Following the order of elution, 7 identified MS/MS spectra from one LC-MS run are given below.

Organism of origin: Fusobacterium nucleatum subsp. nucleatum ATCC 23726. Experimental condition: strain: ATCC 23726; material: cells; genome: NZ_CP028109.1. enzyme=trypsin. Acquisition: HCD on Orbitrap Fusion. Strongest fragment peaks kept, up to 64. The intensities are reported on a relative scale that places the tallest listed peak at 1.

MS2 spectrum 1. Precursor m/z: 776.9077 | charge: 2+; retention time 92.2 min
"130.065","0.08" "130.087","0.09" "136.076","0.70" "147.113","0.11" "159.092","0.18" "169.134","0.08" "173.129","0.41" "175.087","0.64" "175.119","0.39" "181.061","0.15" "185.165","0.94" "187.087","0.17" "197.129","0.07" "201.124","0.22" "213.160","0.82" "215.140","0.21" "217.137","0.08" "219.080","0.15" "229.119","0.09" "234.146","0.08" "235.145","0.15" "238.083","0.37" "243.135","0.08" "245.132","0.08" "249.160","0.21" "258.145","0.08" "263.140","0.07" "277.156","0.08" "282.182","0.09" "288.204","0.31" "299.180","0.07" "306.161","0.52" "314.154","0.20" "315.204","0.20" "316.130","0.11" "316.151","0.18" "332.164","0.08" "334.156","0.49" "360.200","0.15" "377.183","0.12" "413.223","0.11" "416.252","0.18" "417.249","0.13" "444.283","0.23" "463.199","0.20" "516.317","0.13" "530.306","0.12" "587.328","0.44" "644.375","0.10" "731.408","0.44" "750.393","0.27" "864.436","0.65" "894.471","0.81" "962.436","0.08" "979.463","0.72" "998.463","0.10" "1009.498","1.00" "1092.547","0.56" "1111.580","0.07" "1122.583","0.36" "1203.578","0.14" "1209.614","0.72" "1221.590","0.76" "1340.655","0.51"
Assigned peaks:
175.119 y1 +R
288.204 y2 +L
417.249 y3 +E
516.317 y4 +V
644.375 y5 +Q
731.408 y6 +S
894.471 y7 +Y
1009.498 y8 +D
1122.583 y9 +I
1209.614 y10 +S
1340.655 y11 +M
213.160 b2 +VL
413.223 b4-18
185.165 a2
173.129 int. SI-28
201.124 int. SI
215.140 int. EL-28
217.137 int. LM-28
219.080 int. MS
229.119 int. ID
243.135 int. EL
245.132 int. LM
314.154 int. LMS-18
316.151 int. SID
332.164 int. LMS
136.076 Imm-Y
Sequences that fit:
1) VLMSIDYSQVELR: confident, 99%
Modified residues: none
Explained intensity: 51%
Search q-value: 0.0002
Measured neutral mass: 1551.801 Da
Stretches of unproven order: V1-L2
Apparently also in the isolation window: FWEIDNYGGIGQR, 2+, precursor 777.87. Ions: b2 334.156, y3 360.200, b3 463.199, y5 530.306, y6 587.328, y7 750.393, y8 864.436, y9 979.463, y10 1092.547, y11 1221.590

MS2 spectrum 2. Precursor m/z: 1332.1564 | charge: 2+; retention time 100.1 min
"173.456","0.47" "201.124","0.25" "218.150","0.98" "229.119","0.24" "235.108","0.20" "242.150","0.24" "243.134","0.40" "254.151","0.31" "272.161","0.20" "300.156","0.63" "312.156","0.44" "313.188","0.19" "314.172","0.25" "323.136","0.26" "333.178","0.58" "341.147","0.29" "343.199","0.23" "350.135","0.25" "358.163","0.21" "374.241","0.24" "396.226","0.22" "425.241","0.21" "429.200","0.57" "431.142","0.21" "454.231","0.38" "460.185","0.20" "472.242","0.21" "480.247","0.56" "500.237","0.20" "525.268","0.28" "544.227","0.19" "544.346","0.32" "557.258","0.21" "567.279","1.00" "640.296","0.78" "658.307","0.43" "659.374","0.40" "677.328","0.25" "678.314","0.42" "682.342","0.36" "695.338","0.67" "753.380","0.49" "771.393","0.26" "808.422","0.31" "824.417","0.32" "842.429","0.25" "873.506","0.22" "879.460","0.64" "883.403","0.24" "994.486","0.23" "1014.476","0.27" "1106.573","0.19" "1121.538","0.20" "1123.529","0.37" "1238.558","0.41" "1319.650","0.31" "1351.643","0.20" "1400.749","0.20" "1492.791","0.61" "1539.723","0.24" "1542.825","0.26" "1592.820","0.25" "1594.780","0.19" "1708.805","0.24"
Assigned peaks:
218.150 y2 +AK
333.178 y3 +D
480.247 y4 +F
567.279 y5 +S
695.338 y6 +Q
808.422 y7 +I
879.460 y8 +A
994.486 y9 +D
1123.529 y10 +E
1238.558 y11 +D
1351.643 y12 +I
1708.805 y15 +NDK
300.156 b3 +ADI
429.200 b4 +E
500.237 b5 +A
557.258 b6 +G
658.307 b7 +T
771.393 b8 +L
842.429 b9 +A
201.124 y2-17
677.328 y6-18
678.314 y6-17
640.296 b7-18
753.380 b8-18
824.417 b9-18
272.161 a3
472.242 a5
229.119 int. DI
235.108 int. SF
242.150 int. IQ
243.134 int. IE
313.188 int. AIQ
314.172 int. IEA
343.199 int. AGTL
350.135 int. SFD
358.163 int. DIE
431.142 int. DEDA
Sequences that fit:
1) ADIEAGTLALNDKIDEDAIQSFDAK: confident, 99%
Modified residues: none
Explained intensity: 65%
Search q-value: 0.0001
Measured neutral mass: 2662.298 Da
Stretches of unproven order: A1-I3, N11-K13, A24-K25

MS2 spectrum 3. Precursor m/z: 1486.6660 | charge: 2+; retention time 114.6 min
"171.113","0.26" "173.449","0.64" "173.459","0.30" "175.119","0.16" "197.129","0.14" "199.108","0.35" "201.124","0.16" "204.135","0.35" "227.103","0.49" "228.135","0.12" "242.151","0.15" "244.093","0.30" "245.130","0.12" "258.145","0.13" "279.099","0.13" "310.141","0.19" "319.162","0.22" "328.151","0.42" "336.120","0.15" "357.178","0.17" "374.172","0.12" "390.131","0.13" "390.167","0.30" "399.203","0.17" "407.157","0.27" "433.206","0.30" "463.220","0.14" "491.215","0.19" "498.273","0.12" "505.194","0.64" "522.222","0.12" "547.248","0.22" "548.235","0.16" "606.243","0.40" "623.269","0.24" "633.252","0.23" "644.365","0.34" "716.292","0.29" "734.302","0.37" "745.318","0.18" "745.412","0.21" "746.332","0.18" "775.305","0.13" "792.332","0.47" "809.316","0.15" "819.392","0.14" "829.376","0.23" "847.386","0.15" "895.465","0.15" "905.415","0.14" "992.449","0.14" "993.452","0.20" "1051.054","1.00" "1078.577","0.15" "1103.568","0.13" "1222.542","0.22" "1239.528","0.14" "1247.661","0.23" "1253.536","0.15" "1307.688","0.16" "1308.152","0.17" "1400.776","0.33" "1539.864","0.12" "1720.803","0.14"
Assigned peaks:
204.135 y2 +GK
319.162 y3 +D
433.206 y4 +N
547.248 y5 +N
792.332 y8 +GGM
905.415 y9 +I
992.449 y10 +S
1222.542 y12 +TE
199.108 b2 +TP
328.151 b3 +E
491.215 b4 +Y
606.243 b5 +D
734.302 b6 +Q
847.386 b7 +L
1253.536 b11
775.305 y8-17
310.141 b3-18
716.292 b6-18
829.376 b7-18
171.113 a2
463.220 a4
819.392 a7
228.135 int. IGG
258.145 int. SIG
357.178 int. DQL
390.167 int. PEY
399.203 int. PVW(ox)
407.157 int. YDQ
498.273 int. PVW(ox)V
505.194 int. PEYD
633.252 int. PEYDQ
Sequences that fit:
1) TPEYDQLFSGDPVW(ox)VTESIGGMNNDGK: fairly confident, 90%
2) TPEYDQLFSGDP(ox)VWVTESIGGMNNDGK: doubtful, 10%
Same sequence; the site is what is uncertain.
Modified residues: oxidation on W14
Explained intensity: 50%
Measured neutral mass: 2971.317 Da
Stretches of unproven order: T1-P2, F8-D11, P12-V15, T16-E17, G20-M22, G26-K27

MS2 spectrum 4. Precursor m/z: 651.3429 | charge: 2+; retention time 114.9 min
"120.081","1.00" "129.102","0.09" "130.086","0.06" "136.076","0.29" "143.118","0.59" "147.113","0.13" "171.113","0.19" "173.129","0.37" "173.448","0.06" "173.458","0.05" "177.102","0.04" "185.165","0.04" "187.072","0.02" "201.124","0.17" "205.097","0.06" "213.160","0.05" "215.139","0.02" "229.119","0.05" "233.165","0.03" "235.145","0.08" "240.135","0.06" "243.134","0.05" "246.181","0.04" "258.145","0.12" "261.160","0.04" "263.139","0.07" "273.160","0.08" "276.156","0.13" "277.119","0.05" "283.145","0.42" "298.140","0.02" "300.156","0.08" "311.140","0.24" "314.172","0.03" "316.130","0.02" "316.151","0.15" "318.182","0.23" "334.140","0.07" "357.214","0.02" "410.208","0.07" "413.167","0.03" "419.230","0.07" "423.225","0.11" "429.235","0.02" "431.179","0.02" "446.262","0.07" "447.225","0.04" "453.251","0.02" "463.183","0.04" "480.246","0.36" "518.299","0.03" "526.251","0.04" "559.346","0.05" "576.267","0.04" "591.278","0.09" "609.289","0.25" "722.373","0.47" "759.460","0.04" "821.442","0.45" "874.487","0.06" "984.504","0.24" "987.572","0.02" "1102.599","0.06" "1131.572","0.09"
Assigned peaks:
147.113 y1 +K
276.156 y2 +E
423.225 y3 +F
480.246 y4 +G
609.289 y5 +E
722.373 y6 +L
821.442 y7 +V
984.504 y8 +Y
1131.572 y9 +F
171.113 b2 +GI
318.182 b3 +F
129.102 y1-18
130.086 y1-17
258.145 y2-18
591.278 y5-18
143.118 a2
177.102 int. GF-28
185.165 int. VL-28
187.072 int. EG
205.097 int. GF
213.160 int. VL
215.139 int. LE-28
233.165 int. IF-28
235.145 int. YV-28
243.134 int. LE
261.160 int. IF
263.139 int. YV
277.119 int. FE
283.145 int. FY-28
300.156 int. LEG
311.140 int. FY
316.130 int. EGF-18
334.140 int. EGF
410.208 int. FYV
447.225 int. LEGF
463.183 int. EGFE
120.081 Imm-F
136.076 Imm-Y
Sequences that fit:
1) GIFYVLEGFEK: confident, 99%
Modified residues: none
Explained intensity: 79%
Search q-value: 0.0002
Measured neutral mass: 1300.671 Da
Stretches of unproven order: G1-I2

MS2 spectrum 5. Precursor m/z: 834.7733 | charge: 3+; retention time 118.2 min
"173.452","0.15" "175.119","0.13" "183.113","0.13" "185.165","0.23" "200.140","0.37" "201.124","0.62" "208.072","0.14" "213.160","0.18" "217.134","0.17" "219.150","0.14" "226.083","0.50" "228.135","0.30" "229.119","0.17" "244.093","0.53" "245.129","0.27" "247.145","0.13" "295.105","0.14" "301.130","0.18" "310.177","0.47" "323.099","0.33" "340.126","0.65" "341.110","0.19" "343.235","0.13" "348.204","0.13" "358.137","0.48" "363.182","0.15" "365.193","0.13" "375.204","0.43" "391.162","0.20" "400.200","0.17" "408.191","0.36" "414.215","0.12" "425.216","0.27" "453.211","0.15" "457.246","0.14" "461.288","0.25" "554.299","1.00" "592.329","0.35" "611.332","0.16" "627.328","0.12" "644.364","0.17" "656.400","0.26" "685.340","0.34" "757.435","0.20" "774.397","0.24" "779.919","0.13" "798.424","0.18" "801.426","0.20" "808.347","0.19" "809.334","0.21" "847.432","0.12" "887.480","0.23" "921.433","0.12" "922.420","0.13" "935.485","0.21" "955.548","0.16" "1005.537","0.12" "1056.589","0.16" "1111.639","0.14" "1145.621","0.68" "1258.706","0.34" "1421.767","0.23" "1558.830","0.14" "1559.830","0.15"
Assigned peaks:
310.177 y2 +YK
457.246 y3 +F
554.299 y4 +P
685.340 y5 +M
798.424 y6 +L
935.485 y7 +H
1145.621 y9 +PL
1258.706 y10 +I
1421.767 y11 +Y
1558.830 y12 +H
779.919 y12^2
244.093 b2 +EN
358.137 b3 +N
226.083 b2-18
340.126 b3-18
341.110 b3-17
453.211 b4-18
200.140 int. NI-28
217.134 int. PF-28
219.150 int. FV-28
228.135 int. NI
245.129 int. PF
247.145 int. FV
301.130 int. HY
348.204 int. PLH
365.193 int. QVH
375.204 int. NIF
400.200 int. VHY
408.191 int. PFY
414.215 int. HYI
461.288 int. IPLH
592.329 int. PLHLM
1559.830 y12+i
Sequences that fit:
1) ENNIFVQVHYIPLHLMPFYK: confident, 99%
Modified residues: none
Explained intensity: 63%
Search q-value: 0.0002
Measured neutral mass: 2501.298 Da
Stretches of unproven order: E1-N2, I4-V8, P12-L13, Y19-K20

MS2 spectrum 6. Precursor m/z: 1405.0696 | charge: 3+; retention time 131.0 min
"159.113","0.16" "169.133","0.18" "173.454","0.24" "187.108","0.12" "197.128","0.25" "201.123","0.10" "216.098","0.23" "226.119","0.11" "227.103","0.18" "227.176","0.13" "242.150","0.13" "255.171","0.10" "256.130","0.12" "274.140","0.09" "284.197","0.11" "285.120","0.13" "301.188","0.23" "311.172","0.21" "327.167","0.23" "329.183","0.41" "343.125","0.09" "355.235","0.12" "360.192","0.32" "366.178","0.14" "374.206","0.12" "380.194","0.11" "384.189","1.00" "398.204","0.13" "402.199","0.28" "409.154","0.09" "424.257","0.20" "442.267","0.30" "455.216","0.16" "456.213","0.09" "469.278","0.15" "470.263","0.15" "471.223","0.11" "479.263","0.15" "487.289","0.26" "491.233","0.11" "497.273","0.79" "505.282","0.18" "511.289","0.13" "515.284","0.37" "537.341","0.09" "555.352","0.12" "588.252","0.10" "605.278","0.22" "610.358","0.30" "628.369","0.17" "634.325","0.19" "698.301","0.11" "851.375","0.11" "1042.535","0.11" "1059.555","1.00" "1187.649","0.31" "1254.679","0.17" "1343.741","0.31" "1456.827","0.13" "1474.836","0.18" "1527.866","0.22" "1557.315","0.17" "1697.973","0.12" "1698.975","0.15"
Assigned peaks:
505.282 y4
634.325 y5 +E
1059.555 y9
1187.649 y10 +K
1343.741 y12 +GV
1456.827 y13 +L
1527.866 y14 +A
1697.973 y16 +GI
1254.679 y23^2
187.108 b2 +SV
274.140 b3 +S
402.199 b5 +AG
515.284 b6 +I
628.369 b7 +I
1042.535 y9-17
256.130 b3-18
327.167 b4-18
384.189 b5-18
497.273 b6-18
610.358 b7-18
159.113 a2
374.206 a5
487.289 a6
169.133 int. PV-28
197.128 int. PV
201.123 int. LS
216.098 int. SAG
226.119 int. PQ
227.103 int. EP
227.176 int. II
242.150 int. AGI
284.197 int. GII
311.172 int. QTV-18
329.183 int. QTV
355.235 int. AGII
360.192 int. PVY
409.154 int. YMN
455.216 int. PEID
491.233 int. PVYM
605.278 int. PVYMN
698.301 int. PEIDEN
1698.975 y16+i
Sequences that fit:
1) SVSAGIILSGSEPVYMNPEIDENLGIALGVKPQTVENMLK: fairly confident, 90%
Modified residues: none
Explained intensity: 76%
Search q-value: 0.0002
Measured neutral mass: 4212.187 Da
Stretches of unproven order: S1-V2, A4-G5, L8-N17, P18-L24, G25-I26, G29-V30, P32-V35, N37-K40

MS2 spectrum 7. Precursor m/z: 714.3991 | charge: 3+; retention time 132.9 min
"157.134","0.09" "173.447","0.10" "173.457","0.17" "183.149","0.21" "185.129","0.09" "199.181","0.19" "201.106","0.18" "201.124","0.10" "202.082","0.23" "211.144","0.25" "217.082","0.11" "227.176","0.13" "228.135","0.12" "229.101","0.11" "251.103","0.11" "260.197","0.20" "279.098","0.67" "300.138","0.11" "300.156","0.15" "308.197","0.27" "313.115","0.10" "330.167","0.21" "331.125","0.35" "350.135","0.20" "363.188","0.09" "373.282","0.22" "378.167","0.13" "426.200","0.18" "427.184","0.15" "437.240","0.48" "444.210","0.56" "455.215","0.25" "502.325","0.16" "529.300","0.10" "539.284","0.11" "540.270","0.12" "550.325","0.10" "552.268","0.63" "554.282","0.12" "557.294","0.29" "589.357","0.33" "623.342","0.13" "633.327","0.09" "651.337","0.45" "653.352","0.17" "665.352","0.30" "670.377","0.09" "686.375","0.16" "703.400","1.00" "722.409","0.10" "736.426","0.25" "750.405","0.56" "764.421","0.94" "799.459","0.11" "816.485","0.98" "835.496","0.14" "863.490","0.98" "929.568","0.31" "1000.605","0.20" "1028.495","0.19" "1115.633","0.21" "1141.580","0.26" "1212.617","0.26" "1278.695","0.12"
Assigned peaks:
260.197 y2 +IK
373.282 y3 +L
502.325 y4 +E
589.357 y5 +S
703.400 y6 +N
816.485 y7 +I
929.568 y8 +L
1000.605 y9 +A
1115.633 y10 +D
1278.695 y11 +Y
211.144 b2 +LP
308.197 b3 +P
550.325 b5 +LE
665.352 b6 +D
764.421 b7 +V
863.490 b8 +V
1141.580 b10 +YD
1212.617 b11 +A
686.375 y6-17
799.459 y7-17
183.149 a2
736.426 a7
835.496 a8
157.134 int. AL-28
185.129 int. AL
199.181 int. LI-28
202.082 int. NS
217.082 int. SE
227.176 int. LI
228.135 int. IN
251.103 int. YD-28
279.098 int. YD
300.156 int. DAL
313.115 int. NSE-18
330.167 int. SEL
331.125 int. NSE
350.135 int. YDA
378.167 int. VYD
437.240 int. PPLE
444.210 int. INSE
455.215 int. PLED
552.268 int. PPLED
554.282 int. PLEDV
651.337 int. PPLEDV
653.352 int. PLEDVV
Sequences that fit:
1) LPPLEDVVYDALINSELIK: confident, 99%
Modified residues: none
Explained intensity: 82%
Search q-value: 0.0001
Measured neutral mass: 2140.175 Da
Stretches of unproven order: L1-P2, L4-E5, I18-K19